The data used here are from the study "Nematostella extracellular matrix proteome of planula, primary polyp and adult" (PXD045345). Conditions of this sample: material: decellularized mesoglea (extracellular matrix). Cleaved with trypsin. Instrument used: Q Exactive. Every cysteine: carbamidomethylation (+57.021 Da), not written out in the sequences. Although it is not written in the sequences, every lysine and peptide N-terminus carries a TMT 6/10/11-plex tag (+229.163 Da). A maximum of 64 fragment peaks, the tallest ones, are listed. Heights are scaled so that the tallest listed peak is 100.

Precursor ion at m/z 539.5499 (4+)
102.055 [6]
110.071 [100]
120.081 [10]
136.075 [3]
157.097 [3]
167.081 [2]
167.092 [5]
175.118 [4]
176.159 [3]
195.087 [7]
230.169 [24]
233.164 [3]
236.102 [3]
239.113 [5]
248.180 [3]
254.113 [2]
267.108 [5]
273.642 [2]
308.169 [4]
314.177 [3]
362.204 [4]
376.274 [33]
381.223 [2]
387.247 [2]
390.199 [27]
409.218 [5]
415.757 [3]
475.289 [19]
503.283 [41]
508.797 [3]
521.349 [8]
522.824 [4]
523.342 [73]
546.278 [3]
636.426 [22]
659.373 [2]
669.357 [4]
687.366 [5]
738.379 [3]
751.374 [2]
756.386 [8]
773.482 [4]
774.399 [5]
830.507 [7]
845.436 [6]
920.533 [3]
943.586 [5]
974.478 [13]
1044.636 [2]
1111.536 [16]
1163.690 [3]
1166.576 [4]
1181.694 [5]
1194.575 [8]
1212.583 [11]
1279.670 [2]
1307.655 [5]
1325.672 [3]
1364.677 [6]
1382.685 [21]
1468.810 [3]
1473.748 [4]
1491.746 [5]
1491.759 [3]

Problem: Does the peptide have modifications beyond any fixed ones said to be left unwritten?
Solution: No modification to report.

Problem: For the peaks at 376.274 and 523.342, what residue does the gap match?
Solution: The spacing of 147.068 matches phenylalanine (F), whose residue mass is 147.068.

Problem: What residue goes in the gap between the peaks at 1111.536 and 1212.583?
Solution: A residue mass of 101.048, that of threonine (T), matches the observed gap of 101.047.

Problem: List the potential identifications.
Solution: CIPSSAEHTLGHIFK
Confidence: confident

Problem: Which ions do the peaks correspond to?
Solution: {"y1": 376.274, "y2": 523.342, "y3": 636.426, "y4": 773.482, "y4^2": 387.247, "y5": 830.507, "y5^2": 415.757, "y6": 943.586, "y7": 1044.636, "y7^2": 522.824, "y8": 1181.694, "y11": 1468.810, "b1": 390.199, "b2": 503.283, "b4": 687.366, "b5": 774.399, "b6": 845.436, "b7": 974.478, "b8": 1111.536, "b9": 1212.583, "b10": 1325.672, "b11": 1382.685, "y8-18": 1163.690, "b4-18": 669.357, "b5-18": 756.386, "b9-18": 1194.575, "b10-18": 1307.655, "b11-18": 1364.677, "b12-18^2": 751.374, "a1": 362.204, "a2": 475.289, "a4": 659.373, "GH-28 internal": 167.092, "GH internal": 195.087, "HT internal": 239.113, "EH internal": 267.108, "LGH internal": 308.169, "HTLG internal": 409.218, "imm E": 102.055, "imm H": 110.071, "imm F": 120.081, "intact tag": 230.169}

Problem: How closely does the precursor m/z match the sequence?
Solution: The error is +2.0 ppm relative to the theoretical m/z of 539.5488.

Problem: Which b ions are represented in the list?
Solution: b1, b2, b4, b5, b6, b7, b8, b9, b10 and b11.

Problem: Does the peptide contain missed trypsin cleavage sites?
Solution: No.